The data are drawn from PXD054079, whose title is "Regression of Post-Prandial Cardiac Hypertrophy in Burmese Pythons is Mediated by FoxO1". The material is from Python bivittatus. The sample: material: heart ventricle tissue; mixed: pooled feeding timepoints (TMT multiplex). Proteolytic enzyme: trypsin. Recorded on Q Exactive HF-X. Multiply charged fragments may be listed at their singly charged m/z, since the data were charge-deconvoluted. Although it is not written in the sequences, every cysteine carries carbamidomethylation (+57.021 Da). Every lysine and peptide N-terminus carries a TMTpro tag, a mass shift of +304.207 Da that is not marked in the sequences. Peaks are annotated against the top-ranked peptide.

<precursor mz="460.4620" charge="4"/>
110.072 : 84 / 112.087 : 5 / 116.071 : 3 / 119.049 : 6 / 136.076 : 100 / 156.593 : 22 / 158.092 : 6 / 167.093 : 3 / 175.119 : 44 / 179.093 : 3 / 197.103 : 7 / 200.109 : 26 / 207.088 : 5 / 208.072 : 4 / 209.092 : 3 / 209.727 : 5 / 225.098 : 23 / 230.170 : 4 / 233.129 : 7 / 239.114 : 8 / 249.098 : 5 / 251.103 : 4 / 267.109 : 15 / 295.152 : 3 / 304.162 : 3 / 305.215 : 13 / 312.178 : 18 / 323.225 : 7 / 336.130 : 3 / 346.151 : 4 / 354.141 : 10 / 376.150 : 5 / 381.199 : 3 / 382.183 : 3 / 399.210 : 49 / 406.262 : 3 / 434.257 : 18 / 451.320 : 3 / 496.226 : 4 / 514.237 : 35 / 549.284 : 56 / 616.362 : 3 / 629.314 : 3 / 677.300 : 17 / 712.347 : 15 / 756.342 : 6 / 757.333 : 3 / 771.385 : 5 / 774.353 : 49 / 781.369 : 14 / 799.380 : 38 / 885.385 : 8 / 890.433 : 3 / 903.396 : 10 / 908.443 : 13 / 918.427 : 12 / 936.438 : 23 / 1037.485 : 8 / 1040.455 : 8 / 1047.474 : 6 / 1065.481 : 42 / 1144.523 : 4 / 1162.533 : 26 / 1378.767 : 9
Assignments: y1 (175.119); y2 (312.178); y2(2+) (156.593); y3 (399.210); y3(2+) (200.109); y4 (514.237); y5 (677.300); y6 (774.353); y7 (903.396); y8 (1040.455); b1 (434.257); b2 (549.284); b3 (712.347); b4 (799.380); b5 (936.438); b6 (1065.481); b7 (1162.533); y1-NH3 (158.092); y2-NH3 (295.152); y3-H2O (381.199); y3-NH3 (382.183); y4-H2O (496.226); y6-H2O (756.342); y6-NH3 (757.333); y7-H2O (885.385); b4-H2O (781.369); b5-H2O (918.427); b6-H2O (1047.474); b7-H2O (1144.523); a1 (406.262); a4 (771.385); a5 (908.443); a6 (1037.485); int(SH-CO) (197.103); int(SH-H2O) (207.088); int(SH) (225.098); int(HE-CO) (239.114); int(HE-H2O) (249.098); int(YS) (251.103); int(HE) (267.109); int(SHE-H2O) (336.130); int(SHE) (354.141); int(PYD) (376.150); imm H (110.072); imm R-NH3 (112.087); imm Y (136.076); whole tag (305.215)
Match: EDYSHEPYDSHR, probability 99%
Mods: only the fixed ones
Molecular formula: C73[13C]7H112N20[15N]2O28
Theoretical neutral mass: 1837.8192 Da
From protein: Voltage-dependent L-type calcium channel subunit beta-2 (CACNB2, A0A9F5N0U1)
Location: 569-580
Organism: Python bivittatus
Measured neutral mass: 1837.819 Da